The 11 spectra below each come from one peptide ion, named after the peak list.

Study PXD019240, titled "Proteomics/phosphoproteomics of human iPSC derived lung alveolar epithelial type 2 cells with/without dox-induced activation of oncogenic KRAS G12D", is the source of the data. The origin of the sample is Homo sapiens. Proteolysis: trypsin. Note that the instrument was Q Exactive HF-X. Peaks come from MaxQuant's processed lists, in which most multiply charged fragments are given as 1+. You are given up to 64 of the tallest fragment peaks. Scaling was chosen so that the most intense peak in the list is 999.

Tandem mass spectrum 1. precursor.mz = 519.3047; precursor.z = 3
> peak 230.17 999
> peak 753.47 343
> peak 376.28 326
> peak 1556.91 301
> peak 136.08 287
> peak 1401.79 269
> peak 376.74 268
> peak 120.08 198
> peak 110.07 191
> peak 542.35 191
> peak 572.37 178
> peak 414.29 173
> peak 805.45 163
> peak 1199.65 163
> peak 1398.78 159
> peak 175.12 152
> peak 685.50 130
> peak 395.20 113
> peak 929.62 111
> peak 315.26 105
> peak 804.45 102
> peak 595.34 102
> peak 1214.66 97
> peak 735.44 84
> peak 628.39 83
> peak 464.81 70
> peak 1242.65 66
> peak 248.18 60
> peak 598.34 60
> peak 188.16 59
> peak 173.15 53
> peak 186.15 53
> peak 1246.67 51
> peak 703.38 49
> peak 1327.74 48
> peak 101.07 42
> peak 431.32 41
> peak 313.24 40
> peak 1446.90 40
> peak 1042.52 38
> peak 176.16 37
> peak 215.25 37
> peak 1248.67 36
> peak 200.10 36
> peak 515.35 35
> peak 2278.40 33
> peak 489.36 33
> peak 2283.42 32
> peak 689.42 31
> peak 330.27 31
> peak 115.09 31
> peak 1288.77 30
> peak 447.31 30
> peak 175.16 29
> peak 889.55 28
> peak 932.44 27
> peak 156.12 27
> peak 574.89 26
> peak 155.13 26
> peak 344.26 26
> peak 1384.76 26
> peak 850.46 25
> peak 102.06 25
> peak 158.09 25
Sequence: [TMT6plex]-LAQFDYGRK[TMT6plex], probability 0.99
Modified residues: a TMT 6/10/11-plex tag on the N-terminus and a TMT 6/10/11-plex tag on K9; Calculated monoisotopic mass: 1554.8924 Da; Order taken from the database: L1-A2, Y6-R8
Peaks accounted for:
| m/z | ion |
|---|---|
| 230.17 | whole tag |
| 376.28 | y1 |
| 136.08 | imm(Y) |
| 376.74 | y4^2+ |
| 120.08 | imm(F) |
| 542.35 | b3 |
| 572.37 | y3-NH3 |
| 414.29 | b2 |
| 315.26 | a1 |
| 804.45 | b5 |
| 735.44 | y4-NH3 |
| 101.07 | imm(Q) |
| 515.35 | y2-NH3 |
| 689.42 | b4 |
| 850.46 | y5-NH3 |

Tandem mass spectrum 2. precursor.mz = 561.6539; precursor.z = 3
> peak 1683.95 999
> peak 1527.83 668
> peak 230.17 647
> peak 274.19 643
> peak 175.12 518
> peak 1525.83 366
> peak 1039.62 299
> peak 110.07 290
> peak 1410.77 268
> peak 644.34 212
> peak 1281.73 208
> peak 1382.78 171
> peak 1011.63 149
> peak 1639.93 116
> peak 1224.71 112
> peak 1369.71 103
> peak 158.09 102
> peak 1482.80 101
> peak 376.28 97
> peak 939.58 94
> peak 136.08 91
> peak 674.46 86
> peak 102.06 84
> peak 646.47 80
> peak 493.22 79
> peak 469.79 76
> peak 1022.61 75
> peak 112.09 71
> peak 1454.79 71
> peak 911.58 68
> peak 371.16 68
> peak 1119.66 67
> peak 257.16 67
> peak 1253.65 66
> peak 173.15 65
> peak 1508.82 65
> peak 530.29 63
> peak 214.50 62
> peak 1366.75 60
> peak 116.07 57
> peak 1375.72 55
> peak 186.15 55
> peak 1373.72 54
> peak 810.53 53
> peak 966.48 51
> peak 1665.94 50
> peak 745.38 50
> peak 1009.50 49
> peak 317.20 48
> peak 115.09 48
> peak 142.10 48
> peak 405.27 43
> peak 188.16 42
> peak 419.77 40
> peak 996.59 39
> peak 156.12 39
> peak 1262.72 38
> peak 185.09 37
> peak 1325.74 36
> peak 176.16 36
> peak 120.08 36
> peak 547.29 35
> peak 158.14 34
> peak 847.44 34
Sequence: [TMT6plex]-SK[TMT6plex]YTTPSGEVR, probability 0.99
Modified residues: a TMT 6/10/11-plex tag on the N-terminus and a TMT 6/10/11-plex tag on K2; Calculated monoisotopic mass: 1681.9405 Da; Order taken from the database: Y3-T4, S7-E9
Peaks accounted for:
| m/z | ion |
|---|---|
| 230.17 | whole tag |
| 274.19 | y2 |
| 175.12 | y1 |
| 1039.62 | b5 |
| 644.34 | y6 |
| 1011.63 | a5 |
| 158.09 | y1-NH3 |
| 136.08 | imm(Y) |
| 674.46 | b2 |
| 102.06 | imm(E) |
| 646.47 | a2 |
| 469.79 | b4^2+ |
| 112.09 | imm(R-NH3) |
| 371.16 | internal PSGE |
| 1119.66 | b6-NH3 |
| 257.16 | y2-NH3 |
| 1366.75 | y10 |
| 745.38 | y7 |
| 1009.50 | y9 |
| 317.20 | b1 |
| 1262.72 | b8-H2O |
| 547.29 | y5 |

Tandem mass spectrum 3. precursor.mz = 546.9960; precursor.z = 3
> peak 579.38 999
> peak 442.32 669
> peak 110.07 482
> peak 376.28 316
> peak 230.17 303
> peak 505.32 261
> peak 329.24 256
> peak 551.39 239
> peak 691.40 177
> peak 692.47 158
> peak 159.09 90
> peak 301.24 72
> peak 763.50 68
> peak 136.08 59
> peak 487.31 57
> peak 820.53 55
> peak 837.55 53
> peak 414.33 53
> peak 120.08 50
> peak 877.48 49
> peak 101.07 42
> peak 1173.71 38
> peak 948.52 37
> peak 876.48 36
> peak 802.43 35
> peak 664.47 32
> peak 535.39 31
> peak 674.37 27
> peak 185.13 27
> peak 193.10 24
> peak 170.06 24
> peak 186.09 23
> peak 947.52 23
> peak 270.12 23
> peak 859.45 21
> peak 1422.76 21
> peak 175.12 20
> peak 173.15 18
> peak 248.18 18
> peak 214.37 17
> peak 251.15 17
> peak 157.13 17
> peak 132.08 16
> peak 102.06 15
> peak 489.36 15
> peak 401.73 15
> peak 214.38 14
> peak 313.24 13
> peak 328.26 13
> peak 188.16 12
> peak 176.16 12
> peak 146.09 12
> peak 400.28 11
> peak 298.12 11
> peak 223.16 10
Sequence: [TMT6plex]-VIHLAGQWEK[TMT6plex], probability 0.99
Modified residues: a TMT 6/10/11-plex tag on the N-terminus and a TMT 6/10/11-plex tag on K10; Calculated monoisotopic mass: 1637.9659 Da; Order taken from the database: none
Peaks accounted for:
| m/z | ion |
|---|---|
| 579.38 | b3 |
| 442.32 | b2 |
| 110.07 | imm(H) |
| 376.28 | y1 |
| 230.17 | whole tag |
| 505.32 | y2 |
| 329.24 | b1 |
| 551.39 | a3 |
| 691.40 | y3 |
| 692.47 | b4 |
| 159.09 | imm(W) |
| 301.24 | a1 |
| 763.50 | b5 |
| 487.31 | y2-H2O |
| 820.53 | b6 |
| 414.33 | a2 |
| 101.07 | imm(Q) |
| 876.48 | y5 |
| 802.43 | y4-NH3 |
| 664.47 | a4 |
| 674.37 | y3-NH3 |
| 185.13 | internal LA |
| 186.09 | internal GQ |
| 947.52 | y6 |
| 859.45 | y5-NH3 |
| 251.15 | internal IH |
| 157.13 | internal LA-CO |
| 102.06 | imm(E) |
| 223.16 | internal IH-CO |

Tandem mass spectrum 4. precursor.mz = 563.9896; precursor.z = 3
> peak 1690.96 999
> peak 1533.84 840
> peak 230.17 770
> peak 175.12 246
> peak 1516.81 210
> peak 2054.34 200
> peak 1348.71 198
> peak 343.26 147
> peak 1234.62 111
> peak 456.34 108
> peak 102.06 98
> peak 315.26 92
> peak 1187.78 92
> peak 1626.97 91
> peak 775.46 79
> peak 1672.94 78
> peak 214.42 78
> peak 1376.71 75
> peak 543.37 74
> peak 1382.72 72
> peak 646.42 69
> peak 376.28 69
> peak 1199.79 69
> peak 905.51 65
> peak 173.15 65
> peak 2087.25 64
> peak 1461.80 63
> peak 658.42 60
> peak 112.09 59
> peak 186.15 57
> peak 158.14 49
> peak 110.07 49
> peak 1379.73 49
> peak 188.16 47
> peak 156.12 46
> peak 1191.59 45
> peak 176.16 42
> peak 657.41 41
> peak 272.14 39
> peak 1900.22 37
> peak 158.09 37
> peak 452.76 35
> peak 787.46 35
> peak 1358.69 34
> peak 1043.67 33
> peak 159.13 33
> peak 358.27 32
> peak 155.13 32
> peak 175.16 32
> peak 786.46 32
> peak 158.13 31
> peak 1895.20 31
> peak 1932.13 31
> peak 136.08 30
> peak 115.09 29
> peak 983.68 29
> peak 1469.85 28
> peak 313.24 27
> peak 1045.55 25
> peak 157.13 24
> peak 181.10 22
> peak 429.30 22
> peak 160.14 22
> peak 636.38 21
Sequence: [TMT6plex]-LLSNEEEK[TMT6plex]NR, probability 0.99
Modified residues: a TMT 6/10/11-plex tag on the N-terminus and a TMT 6/10/11-plex tag on K8; Calculated monoisotopic mass: 1688.9463 Da; Order taken from the database: K8-N9
Peaks accounted for:
| m/z | ion |
|---|---|
| 230.17 | whole tag |
| 175.12 | y1 |
| 343.26 | b1 |
| 1234.62 | y8 |
| 456.34 | b2 |
| 102.06 | imm(E) |
| 315.26 | a1 |
| 775.46 | y4 |
| 543.37 | b3 |
| 646.42 | y3 |
| 112.09 | imm(R-NH3) |
| 657.41 | b4 |
| 272.14 | y2-NH3 |
| 158.09 | y1-NH3 |
| 452.76 | y5^2+ |
| 786.46 | b5 |

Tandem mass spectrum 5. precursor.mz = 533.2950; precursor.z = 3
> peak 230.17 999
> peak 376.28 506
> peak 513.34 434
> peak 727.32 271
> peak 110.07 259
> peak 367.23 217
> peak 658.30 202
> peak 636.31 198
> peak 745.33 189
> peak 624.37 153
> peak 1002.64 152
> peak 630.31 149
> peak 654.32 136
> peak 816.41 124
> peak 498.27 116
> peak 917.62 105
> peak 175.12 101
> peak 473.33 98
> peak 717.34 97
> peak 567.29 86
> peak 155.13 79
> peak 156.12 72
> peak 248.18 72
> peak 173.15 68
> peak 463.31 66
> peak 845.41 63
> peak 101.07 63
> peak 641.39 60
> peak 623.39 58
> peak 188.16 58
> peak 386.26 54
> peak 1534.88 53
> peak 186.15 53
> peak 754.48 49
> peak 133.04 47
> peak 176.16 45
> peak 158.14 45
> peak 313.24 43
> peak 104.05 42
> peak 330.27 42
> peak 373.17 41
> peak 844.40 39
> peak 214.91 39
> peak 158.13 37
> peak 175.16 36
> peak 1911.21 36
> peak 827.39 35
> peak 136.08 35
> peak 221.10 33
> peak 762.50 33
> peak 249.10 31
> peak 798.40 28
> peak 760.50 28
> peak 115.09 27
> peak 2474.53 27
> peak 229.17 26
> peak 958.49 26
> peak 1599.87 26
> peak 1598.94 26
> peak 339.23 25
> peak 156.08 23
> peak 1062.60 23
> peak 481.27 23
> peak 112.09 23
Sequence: [TMT6plex]-HMC[Carbamidomethyl]SVLQHK[TMT6plex], probability 0.99
Modified residues: a TMT 6/10/11-plex tag on the N-terminus, carbamidomethylation on C3 and a TMT 6/10/11-plex tag on K9; Calculated monoisotopic mass: 1596.8634 Da; Order taken from the database: none
Peaks accounted for:
| m/z | ion |
|---|---|
| 230.17 | whole tag |
| 376.28 | y1 |
| 513.34 | y2 |
| 727.32 | b4-H2O |
| 110.07 | imm(H) |
| 367.23 | b1 |
| 658.30 | b3 |
| 745.33 | b4 |
| 624.37 | y3-NH3 |
| 630.31 | a3 |
| 816.41 | a5 |
| 498.27 | b2 |
| 717.34 | a4 |
| 101.07 | imm(Q) |
| 641.39 | y3 |
| 623.39 | y3-H2O |
| 754.48 | y4 |
| 133.04 | imm(C(cam)) |
| 104.05 | imm(M) |
| 373.17 | b4^2+ |
| 844.40 | b5 |
| 339.23 | a1 |

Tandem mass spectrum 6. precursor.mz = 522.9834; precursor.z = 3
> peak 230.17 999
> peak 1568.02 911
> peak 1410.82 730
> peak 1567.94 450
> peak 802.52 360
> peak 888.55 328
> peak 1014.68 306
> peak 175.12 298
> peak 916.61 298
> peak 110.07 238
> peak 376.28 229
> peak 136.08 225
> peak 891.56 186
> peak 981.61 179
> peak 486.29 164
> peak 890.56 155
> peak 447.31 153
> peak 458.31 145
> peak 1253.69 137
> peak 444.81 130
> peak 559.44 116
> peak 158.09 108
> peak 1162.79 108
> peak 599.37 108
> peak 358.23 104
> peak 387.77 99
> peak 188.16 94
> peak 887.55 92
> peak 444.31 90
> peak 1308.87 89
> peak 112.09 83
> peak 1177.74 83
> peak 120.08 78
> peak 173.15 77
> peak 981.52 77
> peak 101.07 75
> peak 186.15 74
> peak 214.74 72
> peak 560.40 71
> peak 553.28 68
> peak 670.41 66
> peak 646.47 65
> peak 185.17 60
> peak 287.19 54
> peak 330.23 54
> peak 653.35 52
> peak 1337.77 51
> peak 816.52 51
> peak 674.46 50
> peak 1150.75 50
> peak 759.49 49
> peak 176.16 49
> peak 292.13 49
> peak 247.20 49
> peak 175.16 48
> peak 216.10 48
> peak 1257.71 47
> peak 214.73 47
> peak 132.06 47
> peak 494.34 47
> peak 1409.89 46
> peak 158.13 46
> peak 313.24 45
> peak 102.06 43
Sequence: [TMT6plex]-K[TMT6plex]SQLVYQSR, probability 0.99
Modified residues: a TMT 6/10/11-plex tag on the N-terminus and a TMT 6/10/11-plex tag on K1; Calculated monoisotopic mass: 1565.9295 Da; Order taken from the database: K1-S2, Q7-S8
Peaks accounted for:
| m/z | ion |
|---|---|
| 230.17 | whole tag |
| 802.52 | b3 |
| 1014.68 | b5 |
| 175.12 | y1 |
| 136.08 | imm(Y) |
| 458.31 | b4^2+ |
| 559.44 | a1 |
| 158.09 | y1-NH3 |
| 112.09 | imm(R-NH3) |
| 1177.74 | b6 |
| 101.07 | imm(Q) |
| 553.28 | y4 |
| 646.47 | a2 |
| 674.46 | b2 |

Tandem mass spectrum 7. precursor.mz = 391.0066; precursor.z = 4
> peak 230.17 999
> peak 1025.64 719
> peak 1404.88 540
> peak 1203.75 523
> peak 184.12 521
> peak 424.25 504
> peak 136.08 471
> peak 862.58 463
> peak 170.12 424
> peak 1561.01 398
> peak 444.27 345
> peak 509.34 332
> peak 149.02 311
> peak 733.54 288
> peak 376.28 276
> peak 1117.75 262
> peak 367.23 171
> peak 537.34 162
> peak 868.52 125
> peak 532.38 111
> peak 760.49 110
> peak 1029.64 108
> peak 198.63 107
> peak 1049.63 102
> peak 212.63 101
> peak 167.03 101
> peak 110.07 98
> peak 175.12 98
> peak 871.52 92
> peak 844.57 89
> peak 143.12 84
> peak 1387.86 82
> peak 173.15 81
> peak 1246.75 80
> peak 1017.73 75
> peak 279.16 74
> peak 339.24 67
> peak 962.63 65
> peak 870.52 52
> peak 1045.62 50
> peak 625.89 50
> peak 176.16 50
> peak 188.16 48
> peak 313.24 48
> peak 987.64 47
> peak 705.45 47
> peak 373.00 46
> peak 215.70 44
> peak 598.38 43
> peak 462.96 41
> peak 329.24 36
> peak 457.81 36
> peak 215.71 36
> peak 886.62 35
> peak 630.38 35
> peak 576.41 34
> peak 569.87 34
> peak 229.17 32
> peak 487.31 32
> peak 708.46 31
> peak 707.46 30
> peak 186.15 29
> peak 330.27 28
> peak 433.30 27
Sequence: [TMT6plex]-VDIK[TMT6plex]DRK[TMT6plex], probability 0.90
Modified residues: a TMT 6/10/11-plex tag on the N-terminus, a TMT 6/10/11-plex tag on K4 and a TMT 6/10/11-plex tag on K7; Calculated monoisotopic mass: 1559.9968 Da; Order taken from the database: I3-K4
Peaks accounted for:
| m/z | ion |
|---|---|
| 230.17 | whole tag |
| 1561.01 | precursor |
| 444.27 | b2 |
| 376.28 | y1 |
| 1117.75 | y5 |
| 532.38 | y2 |
| 1029.64 | b5 |
| 987.64 | y4-NH3 |
| 329.24 | b1 |
| 457.81 | b4^2+ |
| 630.38 | y3-NH3 |

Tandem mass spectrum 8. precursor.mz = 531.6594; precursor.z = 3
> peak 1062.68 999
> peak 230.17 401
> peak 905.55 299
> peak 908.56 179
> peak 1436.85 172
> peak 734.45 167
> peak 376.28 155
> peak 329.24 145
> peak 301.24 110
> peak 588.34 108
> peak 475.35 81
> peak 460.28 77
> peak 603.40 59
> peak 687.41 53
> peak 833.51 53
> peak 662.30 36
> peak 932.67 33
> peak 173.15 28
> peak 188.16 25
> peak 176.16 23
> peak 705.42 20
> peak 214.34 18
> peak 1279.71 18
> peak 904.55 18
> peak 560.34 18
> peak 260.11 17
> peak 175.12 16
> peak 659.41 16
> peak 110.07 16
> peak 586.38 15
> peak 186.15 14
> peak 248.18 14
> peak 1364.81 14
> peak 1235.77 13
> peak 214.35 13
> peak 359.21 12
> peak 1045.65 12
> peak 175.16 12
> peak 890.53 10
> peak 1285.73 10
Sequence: [TMT6plex]-EGMDVVK[TMT6plex]K[TMT6plex], probability 0.85; anything else, probability 0.15
Modified residues: a TMT 6/10/11-plex tag on the N-terminus, a TMT 6/10/11-plex tag on K7 and a TMT 6/10/11-plex tag on K8; Calculated monoisotopic mass: 1591.9576 Da; Order taken from the database: G2-D4, V5-K7
Peaks accounted for:
| m/z | ion |
|---|---|
| 230.17 | whole tag |
| 376.28 | y1 |
| 662.30 | b4 |
| 359.21 | b1 |

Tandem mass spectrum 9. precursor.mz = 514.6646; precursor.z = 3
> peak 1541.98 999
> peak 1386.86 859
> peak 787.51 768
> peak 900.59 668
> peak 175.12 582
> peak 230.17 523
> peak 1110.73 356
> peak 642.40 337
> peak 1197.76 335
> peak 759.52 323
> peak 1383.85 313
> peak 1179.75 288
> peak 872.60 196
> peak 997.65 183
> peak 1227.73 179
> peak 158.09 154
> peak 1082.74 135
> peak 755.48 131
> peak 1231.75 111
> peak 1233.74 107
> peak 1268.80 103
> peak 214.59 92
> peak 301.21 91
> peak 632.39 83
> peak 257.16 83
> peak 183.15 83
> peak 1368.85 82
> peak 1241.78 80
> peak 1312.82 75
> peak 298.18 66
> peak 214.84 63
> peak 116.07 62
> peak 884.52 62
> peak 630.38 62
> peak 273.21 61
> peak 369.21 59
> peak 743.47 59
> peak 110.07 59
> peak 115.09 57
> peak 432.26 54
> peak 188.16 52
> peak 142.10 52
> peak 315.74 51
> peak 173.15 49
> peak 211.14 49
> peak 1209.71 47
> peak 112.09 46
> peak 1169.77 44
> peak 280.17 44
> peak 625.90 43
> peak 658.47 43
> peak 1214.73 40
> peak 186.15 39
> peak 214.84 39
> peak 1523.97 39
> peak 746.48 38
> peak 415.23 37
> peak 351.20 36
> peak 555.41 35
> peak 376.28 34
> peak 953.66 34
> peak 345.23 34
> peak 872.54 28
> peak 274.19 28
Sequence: [TMT6plex]-AK[TMT6plex]ELPLSAVR, probability 0.99
Modified residues: a TMT 6/10/11-plex tag on the N-terminus and a TMT 6/10/11-plex tag on K2; Calculated monoisotopic mass: 1540.9707 Da; Order taken from the database: none
Peaks accounted for:
| m/z | ion |
|---|---|
| 1541.98 | precursor |
| 787.51 | b3 |
| 900.59 | b4 |
| 175.12 | y1 |
| 230.17 | whole tag |
| 1110.73 | b6 |
| 642.40 | y6 |
| 1197.76 | b7 |
| 759.52 | a3 |
| 1179.75 | b7-H2O |
| 872.60 | a4 |
| 997.65 | b5 |
| 158.09 | y1-NH3 |
| 1082.74 | a6 |
| 755.48 | y7 |
| 1268.80 | b8 |
| 301.21 | b1 |
| 257.16 | y2-NH3 |
| 183.15 | internal LP-CO |
| 1241.78 | y9 |
| 298.18 | internal PLS |
| 884.52 | y8 |
| 273.21 | a1 |
| 369.21 | internal PLSA |
| 432.26 | y4 |
| 211.14 | internal LP |
| 112.09 | imm(R-NH3) |
| 1169.77 | a7 |
| 280.17 | internal PLS-H2O |
| 625.90 | b8-H2O^2+ |
| 658.47 | b2 |
| 415.23 | y4-NH3 |
| 345.23 | y3 |
| 274.19 | y2 |

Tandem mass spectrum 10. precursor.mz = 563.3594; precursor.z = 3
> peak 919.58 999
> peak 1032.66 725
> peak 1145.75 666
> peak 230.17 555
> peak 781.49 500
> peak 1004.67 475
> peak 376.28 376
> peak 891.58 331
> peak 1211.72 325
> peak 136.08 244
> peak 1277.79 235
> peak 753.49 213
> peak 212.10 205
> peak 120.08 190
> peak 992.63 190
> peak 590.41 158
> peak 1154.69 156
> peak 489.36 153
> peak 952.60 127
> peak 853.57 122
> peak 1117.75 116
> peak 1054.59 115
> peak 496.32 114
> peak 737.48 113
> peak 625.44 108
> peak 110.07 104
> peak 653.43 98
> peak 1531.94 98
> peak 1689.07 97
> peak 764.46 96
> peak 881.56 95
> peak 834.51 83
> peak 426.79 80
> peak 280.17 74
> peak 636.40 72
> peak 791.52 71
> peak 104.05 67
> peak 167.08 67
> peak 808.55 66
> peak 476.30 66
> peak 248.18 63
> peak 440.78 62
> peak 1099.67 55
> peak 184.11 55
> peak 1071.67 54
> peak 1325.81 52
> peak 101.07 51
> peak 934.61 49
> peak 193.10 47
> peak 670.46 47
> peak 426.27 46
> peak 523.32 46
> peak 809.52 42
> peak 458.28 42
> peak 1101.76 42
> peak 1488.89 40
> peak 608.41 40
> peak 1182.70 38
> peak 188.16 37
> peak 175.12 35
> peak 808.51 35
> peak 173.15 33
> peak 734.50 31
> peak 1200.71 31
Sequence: [TMT6plex]-RGPLQVAFTIK[TMT6plex], probability 0.99
Modified residues: a TMT 6/10/11-plex tag on the N-terminus and a TMT 6/10/11-plex tag on K11; Calculated monoisotopic mass: 1687.0551 Da; Order taken from the database: R1-L4
Peaks accounted for:
| m/z | ion |
|---|---|
| 230.17 | whole tag |
| 781.49 | b5 |
| 376.28 | y1 |
| 753.49 | a5 |
| 120.08 | imm(F) |
| 590.41 | y3 |
| 489.36 | y2 |
| 737.48 | y4 |
| 625.44 | a4 |
| 653.43 | b4 |
| 764.46 | b5-NH3 |
| 636.40 | b4-NH3 |
| 476.30 | b7^2+ |
| 440.78 | b6^2+ |
| 101.07 | imm(Q) |
| 426.27 | b2-NH3 |
| 523.32 | b3-NH3 |
| 808.51 | y5 |

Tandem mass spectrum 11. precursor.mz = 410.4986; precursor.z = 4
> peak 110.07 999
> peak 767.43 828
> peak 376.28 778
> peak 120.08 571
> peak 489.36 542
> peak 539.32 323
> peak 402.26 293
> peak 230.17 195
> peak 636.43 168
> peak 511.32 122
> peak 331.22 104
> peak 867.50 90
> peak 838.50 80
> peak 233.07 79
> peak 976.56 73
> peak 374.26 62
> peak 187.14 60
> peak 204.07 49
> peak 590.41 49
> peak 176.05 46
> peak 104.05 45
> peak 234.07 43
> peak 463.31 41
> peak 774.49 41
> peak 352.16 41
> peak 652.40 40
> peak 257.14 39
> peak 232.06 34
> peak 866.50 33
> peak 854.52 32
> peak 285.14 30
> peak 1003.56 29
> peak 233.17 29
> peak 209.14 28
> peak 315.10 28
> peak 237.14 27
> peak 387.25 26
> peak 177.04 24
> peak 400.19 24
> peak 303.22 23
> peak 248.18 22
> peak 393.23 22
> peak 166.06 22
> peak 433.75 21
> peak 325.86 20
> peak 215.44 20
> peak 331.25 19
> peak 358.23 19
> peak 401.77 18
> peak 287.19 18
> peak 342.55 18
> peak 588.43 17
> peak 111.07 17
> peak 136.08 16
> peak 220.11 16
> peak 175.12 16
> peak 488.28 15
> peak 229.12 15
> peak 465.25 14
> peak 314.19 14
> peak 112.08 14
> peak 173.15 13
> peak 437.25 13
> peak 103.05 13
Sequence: [TMT6plex]-TAHIDVHFLK[TMT6plex], probability 0.99
Modified residues: a TMT 6/10/11-plex tag on the N-terminus and a TMT 6/10/11-plex tag on K10; Calculated monoisotopic mass: 1637.9659 Da; Order taken from the database: none
Peaks accounted for:
| m/z | ion |
|---|---|
| 110.07 | imm(H) |
| 767.43 | b5 |
| 376.28 | y1 |
| 120.08 | imm(F) |
| 489.36 | y2 |
| 539.32 | b3 |
| 402.26 | b2 |
| 230.17 | whole tag |
| 636.43 | y3 |
| 511.32 | a3 |
| 331.22 | b1 |
| 838.50 | a6 |
| 374.26 | a2 |
| 352.16 | internal DVH |
| 652.40 | b4 |
| 257.14 | internal HF-CO |
| 866.50 | b6 |
| 285.14 | internal HF |
| 1003.56 | b7 |
| 209.14 | internal VH-CO |
| 237.14 | internal VH |
| 387.25 | y4^2+ |
| 303.22 | a1 |
| 433.75 | b6^2+ |
| 229.12 | internal ID |
| 465.25 | internal HIDV |